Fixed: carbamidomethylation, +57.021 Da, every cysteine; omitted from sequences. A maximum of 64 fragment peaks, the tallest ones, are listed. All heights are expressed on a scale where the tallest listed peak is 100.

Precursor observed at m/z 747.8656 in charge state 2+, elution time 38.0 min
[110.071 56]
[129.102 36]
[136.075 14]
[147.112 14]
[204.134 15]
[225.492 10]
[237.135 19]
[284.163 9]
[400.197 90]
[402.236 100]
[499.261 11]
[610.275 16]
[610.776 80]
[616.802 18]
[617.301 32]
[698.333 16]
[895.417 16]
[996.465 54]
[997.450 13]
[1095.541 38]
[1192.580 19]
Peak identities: {"y_1 +K": 147.112, "y_2 +G": 204.134, "y_4 +PT": 402.236, "y_9": 895.417, "y_10 +T": 996.465, "y_11 +V": 1095.541, "y_12^2+ +H": 616.802, "y_13^2+ +Y": 698.333, "b_3 +VYH": 400.197, "b_4 +V": 499.261, "y_1-H2O": 129.102, "int. HV": 237.135, "immonium H": 110.071, "immonium Y": 136.075}
Suggested sequence: VYHVTSYGADPTGK
Assignment confidence: 0.99
Modifications: none
Elemental formula: C67H99N17O22
Calculated mass: 1493.7151 Da
Precursor error: +1.1 ppm
Share of listed intensity explained: 74%
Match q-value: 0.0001
From protein: Rhamnogalacturonase A/B/Epimerase-like pectate lyase domain-containing protein (LOC101265794, A0A3Q7F2N3)
Protein positions: 76-89
Neutral mass: 1493.717 Da
Residues the ladder does not order: S6-D10, P11-T12

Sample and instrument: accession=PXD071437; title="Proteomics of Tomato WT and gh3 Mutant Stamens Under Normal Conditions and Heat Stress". The analysed material came from Solanum lycopersicum. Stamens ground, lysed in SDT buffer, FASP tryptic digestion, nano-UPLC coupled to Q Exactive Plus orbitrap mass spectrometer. Conditions of this sample: strain: Micro-Tom; material: stamens from 10 mm floral buds. The digestion used trypsin.